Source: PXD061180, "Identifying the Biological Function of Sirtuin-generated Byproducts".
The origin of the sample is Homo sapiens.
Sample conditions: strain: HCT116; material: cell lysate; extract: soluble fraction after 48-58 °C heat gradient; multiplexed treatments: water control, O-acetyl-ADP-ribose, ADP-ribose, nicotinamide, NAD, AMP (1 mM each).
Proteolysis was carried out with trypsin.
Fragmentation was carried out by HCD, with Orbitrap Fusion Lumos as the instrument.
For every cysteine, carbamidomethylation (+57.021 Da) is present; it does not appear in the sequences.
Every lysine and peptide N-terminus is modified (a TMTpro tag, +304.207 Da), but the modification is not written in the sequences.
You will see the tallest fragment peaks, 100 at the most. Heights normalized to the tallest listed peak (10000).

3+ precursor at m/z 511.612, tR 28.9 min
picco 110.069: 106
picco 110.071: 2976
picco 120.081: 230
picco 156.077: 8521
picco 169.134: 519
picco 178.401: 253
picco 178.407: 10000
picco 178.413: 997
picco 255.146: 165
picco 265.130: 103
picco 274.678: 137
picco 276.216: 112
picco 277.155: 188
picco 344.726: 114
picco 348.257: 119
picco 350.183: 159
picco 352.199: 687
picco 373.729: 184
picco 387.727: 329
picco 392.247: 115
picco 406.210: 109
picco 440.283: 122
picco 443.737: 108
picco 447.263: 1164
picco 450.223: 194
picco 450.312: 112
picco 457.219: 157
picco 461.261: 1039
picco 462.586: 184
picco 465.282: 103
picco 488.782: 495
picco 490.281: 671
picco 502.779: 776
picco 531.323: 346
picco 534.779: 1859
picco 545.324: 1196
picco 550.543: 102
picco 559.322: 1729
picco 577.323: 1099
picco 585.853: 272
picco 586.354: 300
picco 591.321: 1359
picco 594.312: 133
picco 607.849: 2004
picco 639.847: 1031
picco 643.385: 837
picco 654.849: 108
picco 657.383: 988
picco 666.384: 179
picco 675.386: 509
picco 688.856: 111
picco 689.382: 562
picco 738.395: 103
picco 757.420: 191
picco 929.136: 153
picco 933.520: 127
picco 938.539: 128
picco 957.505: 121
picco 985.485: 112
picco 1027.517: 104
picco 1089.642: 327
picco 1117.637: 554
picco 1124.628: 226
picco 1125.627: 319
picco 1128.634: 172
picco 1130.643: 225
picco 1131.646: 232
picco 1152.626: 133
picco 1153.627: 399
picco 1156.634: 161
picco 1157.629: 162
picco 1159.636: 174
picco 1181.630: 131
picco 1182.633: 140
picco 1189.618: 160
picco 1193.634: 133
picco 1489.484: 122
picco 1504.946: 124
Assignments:
Imm-H 110.071
Imm-F 120.081
y1 156.077
y2 255.146
b2++ 274.678
y3 352.199
b4++ 387.727
b1 392.247
b5++ 461.261
y4 465.282
precursor-CH4SO+++ 490.281
b2-NH3 531.323
b6++ 534.779
b7++ 591.321
b8++ 639.847
b9++ 689.382
b4-NH3 757.420
y8 985.485
b7-CH4SO 1117.637
b7 1181.630
b7 isotope 1182.633
Candidates:
1. SRPEFM(+15.99)LPVH | 0.99
Formula: C63[13C]7H110N16[15N]2O18S
Theoretical neutral mass: 1531.8142 Da
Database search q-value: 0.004
From protein: Glycogen phosphorylase, liver form (PYGL, P06737)
Position in protein: 193-202
Measured neutral mass: 1531.814 Da